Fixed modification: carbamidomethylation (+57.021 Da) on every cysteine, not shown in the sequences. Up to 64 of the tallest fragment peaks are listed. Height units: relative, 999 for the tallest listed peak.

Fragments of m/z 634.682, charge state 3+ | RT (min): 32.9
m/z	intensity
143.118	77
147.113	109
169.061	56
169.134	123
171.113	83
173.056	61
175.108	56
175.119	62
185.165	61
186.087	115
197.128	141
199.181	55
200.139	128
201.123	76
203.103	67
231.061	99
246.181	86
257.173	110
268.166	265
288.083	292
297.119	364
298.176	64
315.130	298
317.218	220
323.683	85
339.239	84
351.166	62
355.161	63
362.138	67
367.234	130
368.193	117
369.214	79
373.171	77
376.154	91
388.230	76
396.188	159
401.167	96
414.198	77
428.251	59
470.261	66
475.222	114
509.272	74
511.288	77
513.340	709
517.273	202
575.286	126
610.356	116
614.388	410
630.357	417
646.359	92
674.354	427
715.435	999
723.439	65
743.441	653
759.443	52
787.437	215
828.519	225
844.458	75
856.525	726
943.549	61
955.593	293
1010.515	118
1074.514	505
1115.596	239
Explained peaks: y1 (147.113); y2 (246.181); y3 (317.218); y5 (513.340); y5(2+) (257.173); y6 (614.388); y7 (715.435); y8 (828.519); y9 (943.549); y11 (1115.596); b2 (200.139); b4 (428.251); b5 (575.286); b6 (674.354); b7 (787.437); b8 (844.458); b10 (1074.514); b5-CH4SO (511.288); b6-CH4SO (610.356); b7-CH4SO (723.439); b10-CH4SO (1010.515); a6 (646.359); a7 (759.443); internal-LG-CO (143.118); internal-PV-CO (169.134); internal-LG (171.113); internal-GN[Deamidated] (173.056); internal-TT-CO (175.108); internal-PV (197.128); internal-TT (203.103); internal-N[Deamidated]D (231.061); internal-PVA (268.166); internal-GN[Deamidated]D (288.083); internal-TPV (298.176); internal-DM[Oxidation]V (362.138); internal-PVAV (367.234); internal-TPVA (369.214); internal-LDM[Oxidation] (376.154); internal-LGN[Deamidated]D (401.167); internal-LDM[Oxidation]V (475.222)
Hits: {"AKLDM[Oxidation]VLGN[Deamidated]DITTPVAVK": "secure, 98%"}
Explained intensity: 62%; Bond coverage: 14 of 17; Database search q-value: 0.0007; Protein's organism: Acetivibrio thermocellus; Neutral mass: 1901.024 Da

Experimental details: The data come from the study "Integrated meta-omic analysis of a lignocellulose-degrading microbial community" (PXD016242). The proteins underwent trypsin digestion. Fragmentation was carried out by HCD, with Q Exactive as the instrument.